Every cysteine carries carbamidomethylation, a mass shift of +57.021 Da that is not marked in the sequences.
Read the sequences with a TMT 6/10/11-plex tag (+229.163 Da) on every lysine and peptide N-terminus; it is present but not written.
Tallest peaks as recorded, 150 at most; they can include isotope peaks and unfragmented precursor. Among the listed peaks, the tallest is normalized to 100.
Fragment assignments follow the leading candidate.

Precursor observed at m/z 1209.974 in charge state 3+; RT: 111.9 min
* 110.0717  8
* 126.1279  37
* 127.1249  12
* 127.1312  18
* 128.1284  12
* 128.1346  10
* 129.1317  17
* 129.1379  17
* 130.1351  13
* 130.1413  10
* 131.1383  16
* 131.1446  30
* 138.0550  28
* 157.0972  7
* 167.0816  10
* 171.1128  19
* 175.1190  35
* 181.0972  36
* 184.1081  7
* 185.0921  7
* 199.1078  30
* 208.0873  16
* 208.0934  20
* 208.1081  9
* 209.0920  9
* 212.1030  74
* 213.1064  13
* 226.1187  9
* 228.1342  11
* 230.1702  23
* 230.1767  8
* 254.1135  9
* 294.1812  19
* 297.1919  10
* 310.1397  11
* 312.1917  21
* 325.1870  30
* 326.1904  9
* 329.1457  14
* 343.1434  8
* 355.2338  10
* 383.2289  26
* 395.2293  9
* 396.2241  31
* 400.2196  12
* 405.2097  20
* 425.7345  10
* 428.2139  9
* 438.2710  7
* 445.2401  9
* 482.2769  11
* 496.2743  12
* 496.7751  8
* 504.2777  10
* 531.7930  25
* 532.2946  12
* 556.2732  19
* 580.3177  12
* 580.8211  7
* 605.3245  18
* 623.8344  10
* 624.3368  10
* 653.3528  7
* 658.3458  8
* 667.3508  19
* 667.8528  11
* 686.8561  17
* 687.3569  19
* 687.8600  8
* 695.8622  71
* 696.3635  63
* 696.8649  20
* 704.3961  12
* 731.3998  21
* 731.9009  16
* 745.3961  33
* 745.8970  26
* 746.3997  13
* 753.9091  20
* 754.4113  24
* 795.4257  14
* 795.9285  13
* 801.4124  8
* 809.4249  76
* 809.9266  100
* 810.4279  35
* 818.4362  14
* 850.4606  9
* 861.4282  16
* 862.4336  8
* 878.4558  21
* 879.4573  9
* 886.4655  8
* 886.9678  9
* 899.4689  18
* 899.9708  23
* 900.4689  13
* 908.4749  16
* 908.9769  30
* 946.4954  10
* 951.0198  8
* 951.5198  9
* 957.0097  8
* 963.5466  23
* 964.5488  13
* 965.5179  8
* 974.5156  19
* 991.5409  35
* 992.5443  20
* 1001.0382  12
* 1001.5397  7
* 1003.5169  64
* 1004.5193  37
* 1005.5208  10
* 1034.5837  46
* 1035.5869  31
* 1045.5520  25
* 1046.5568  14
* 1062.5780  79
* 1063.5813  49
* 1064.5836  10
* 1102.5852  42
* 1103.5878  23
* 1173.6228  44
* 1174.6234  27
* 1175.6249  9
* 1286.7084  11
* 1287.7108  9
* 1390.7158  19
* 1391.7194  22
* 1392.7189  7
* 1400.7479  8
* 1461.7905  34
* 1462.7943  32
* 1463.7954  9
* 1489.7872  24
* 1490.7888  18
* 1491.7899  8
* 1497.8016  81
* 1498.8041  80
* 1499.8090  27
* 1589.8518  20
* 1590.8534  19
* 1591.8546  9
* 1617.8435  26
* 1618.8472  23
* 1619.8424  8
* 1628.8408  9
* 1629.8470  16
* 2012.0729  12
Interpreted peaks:
* 809.9266 = b13++ isotope
* 1497.8016 = y14
* 1498.8041 = y14 isotope
* 1062.5780 = b7
* 809.4249 = b13++
* 212.1030 = int. PN
* 695.8622 = b11++
* 1003.5169 = y9
* 696.3635 = b11++ isotope
* 1063.5813 = b7 isotope
* 1034.5837 = a7
* 1173.6228 = y11
* 1102.5852 = y10
* 126.1279 = tag reporter
* 1004.5193 = y9 isotope
* 181.0972 = int. PT-H2O
* 991.5409 = b6
* 175.1190 = y1
* 810.4279 = b13++ 2nd isotope
* 1461.7905 = a12
* 745.3961 = b12++
* 1462.7943 = a12 isotope
* 396.2241 = int. PNIA
* 1035.5869 = a7 isotope
* 908.9769 = b15++ isotope
* 131.1446 = tag reporter
* 325.1870 = int. VQP
* 199.1078 = int. PT
* 1499.8090 = y14 2nd isotope
* 1174.6234 = y11 isotope
* 383.2289 = int. PTLA
* 745.8970 = b12++ isotope
* 1617.8435 = b13
* 531.7930 = b7++
* 1045.5520 = b7-NH3
* 1489.7872 = b12
* 899.9708 = b15-NH3++
* 230.1702 = whole tag
* 1618.8472 = b13 isotope
* 963.5466 = a6
* 1103.5878 = y10 isotope
* 1391.7194 = b11 isotope
* 312.1917 = int. PTL
* 878.4558 = b5
* 405.2097 = y3
* 696.8649 = b11++ 2nd isotope
* 992.5443 = b6 isotope
* 1589.8518 = a13
* 667.3508 = b10++
* 1390.7158 = b11
* 974.5156 = b6-NH3
* 687.3569 = b11-H2O++ isotope
* 556.2732 = int. PSSGVQ
* 294.1812 = int. PTL-H2O
* 171.1128 = int. AV
* 1590.8534 = a13 isotope
* 605.3245 = y5
* 1490.7888 = b12 isotope
* 127.1312 = tag reporter
* 899.4689 = b15-H2O++
* 129.1379 = tag reporter
* 686.8561 = b11-H2O++
* 129.1317 = tag reporter
* 1629.8470 = y15 isotope
* 908.4749 = b15++
* 131.1383 = tag reporter
* 861.4282 = b5-NH3
* 1046.5568 = b7-NH3 isotope
* 329.1457 = int. PSSG
* 818.4362 = y7
* 130.1351 = tag reporter
* 746.3997 = b12++ 2nd isotope
* 900.4689 = b15-NH3++ isotope
* 213.1064 = int. PN isotope
* 964.5488 = a6 isotope
* 128.1284 = tag reporter
* 496.2743 = b6++
* 580.3177 = b8++
* 127.1249 = tag reporter
* 532.2946 = b7++ isotope
* 704.3961 = y6
* 667.8528 = b10++ isotope
* 1286.7084 = y12
* 228.1342 = int. VQ
* 946.4954 = y8
* 623.8344 = b9++
* 504.2777 = y4
* 167.0816 = int. PS-H2O
* 1064.5836 = b7 2nd isotope
* 130.1413 = tag reporter
* 1005.5208 = y9 2nd isotope
* 624.3368 = b9++ isotope
* 128.1346 = tag reporter
* 1628.8408 = y15
* 226.1187 = int. QP
* 1287.7108 = y12 isotope
* 1175.6249 = y11 2nd isotope
* 326.1904 = int. VQP isotope
* 428.2139 = int. PSSGV
* 879.4573 = b5 isotope
* 1463.7954 = a12 2nd isotope
* 850.4606 = a5
* 1591.8546 = a13 2nd isotope
* 862.4336 = b5-NH3 isotope
* 658.3458 = b10-H2O++
* 343.1434 = int. MPN
* 496.7751 = b6++ isotope
* 1400.7479 = y13
* 801.4124 = y7-NH3
* 1491.7899 = b12 2nd isotope
* 687.8600 = b11-H2O++ 2nd isotope
* 1619.8424 = b13 2nd isotope
* 184.1081 = int. PN-CO
* 1392.7189 = b11 2nd isotope
* 157.0972 = int. GV
* 580.8211 = b8++ isotope
* 185.0921 = int. PS
Candidates, best first:
1) ERESFLAPSSGVQPTLAMPNIAVGQNVTVTER 0.99
Modifications: only the fixed ones; Formula: C154[13C]4H260N43[15N]O51S; Calculated mass: 3626.8929 Da; Explained intensity: 87%; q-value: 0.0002; Source protein: Desmoglein-2 (DSG2, Q14126); Organism: Homo sapiens; Order not shown by the fragments: E1-F5, P14-T15, L16-A17, T30-E31

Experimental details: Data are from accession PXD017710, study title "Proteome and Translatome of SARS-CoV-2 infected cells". Organism of origin: Homo sapiens. Sample conditions: run type: fraction series; material: cells; fraction: 5. Enzymatic digestion was performed using trypsin. Setup: Q Exactive HF, HCD.